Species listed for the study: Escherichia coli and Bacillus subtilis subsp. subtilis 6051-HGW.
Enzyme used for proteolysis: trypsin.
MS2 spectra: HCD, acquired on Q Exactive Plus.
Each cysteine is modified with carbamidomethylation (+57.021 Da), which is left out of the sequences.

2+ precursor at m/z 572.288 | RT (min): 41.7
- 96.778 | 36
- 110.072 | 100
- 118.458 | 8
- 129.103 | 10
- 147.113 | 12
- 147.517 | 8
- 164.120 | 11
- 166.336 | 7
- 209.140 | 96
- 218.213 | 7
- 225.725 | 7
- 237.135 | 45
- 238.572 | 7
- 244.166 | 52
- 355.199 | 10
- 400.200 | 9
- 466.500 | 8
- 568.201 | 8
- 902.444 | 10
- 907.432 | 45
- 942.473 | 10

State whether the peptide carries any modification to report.
No, none to report.

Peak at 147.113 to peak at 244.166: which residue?
The two peaks differ by 97.053; this matches proline (P), residue mass 97.053.

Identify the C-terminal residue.
Lysine [K].

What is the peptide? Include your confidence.
HVYLEEEPK
Posterior probability: 99%

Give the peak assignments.
110.072 = Imm-H, 209.140 = a2+, 244.166 = y2+, 237.135 = b2+, 907.432 = y7+, 147.113 = y1+, 129.103 = y1-H2O+, 355.199 = y3-H2O+, 400.200 = b3+